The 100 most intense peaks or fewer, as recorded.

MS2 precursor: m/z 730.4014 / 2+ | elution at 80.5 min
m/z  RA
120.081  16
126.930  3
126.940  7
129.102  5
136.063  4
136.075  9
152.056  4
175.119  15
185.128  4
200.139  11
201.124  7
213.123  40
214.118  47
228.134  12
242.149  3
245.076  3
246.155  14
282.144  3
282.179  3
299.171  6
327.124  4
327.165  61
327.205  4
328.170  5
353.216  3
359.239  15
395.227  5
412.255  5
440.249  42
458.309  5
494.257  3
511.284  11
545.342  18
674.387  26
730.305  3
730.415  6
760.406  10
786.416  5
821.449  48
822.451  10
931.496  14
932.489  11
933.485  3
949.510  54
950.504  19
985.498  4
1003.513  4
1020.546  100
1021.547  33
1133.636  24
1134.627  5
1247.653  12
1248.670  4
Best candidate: [Acetyl]-AVNLAQFESVLAR
Match confidence: 99%
PTMs: acetylation on the N-terminus | Molecular formula: C65H106N18O20 | Error: +3.5 ppm | Share of listed intensity explained: 82% | Bond coverage: 11 of 12 | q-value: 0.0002 | Observed mass: 1458.788 Da
Ion assignments: y1 at 175.119, y2 at 246.155, y3 at 359.239, y4 at 458.309, y5 at 545.342, y6 at 674.387, y7 at 821.449, y8 at 949.510, y9 at 1020.546, y10 at 1133.636, b2 at 213.123, b3 at 327.165, b4 at 440.249, b5 at 511.284, b7 at 786.416, y8-H2O at 931.496, y9-NH3 at 1003.513, b5-NH3 at 494.257, a2 at 185.128, a3 at 299.171, a4 at 412.255, internal-NL-CO at 200.139, internal-VN at 214.118, internal-NL at 228.134, imm. F at 120.081, b3 iso1 at 328.170, y7 iso1 at 822.451, y9 iso1 at 1021.547

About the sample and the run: Proteolysis: trypsin. Precursor fragmentation: HCD.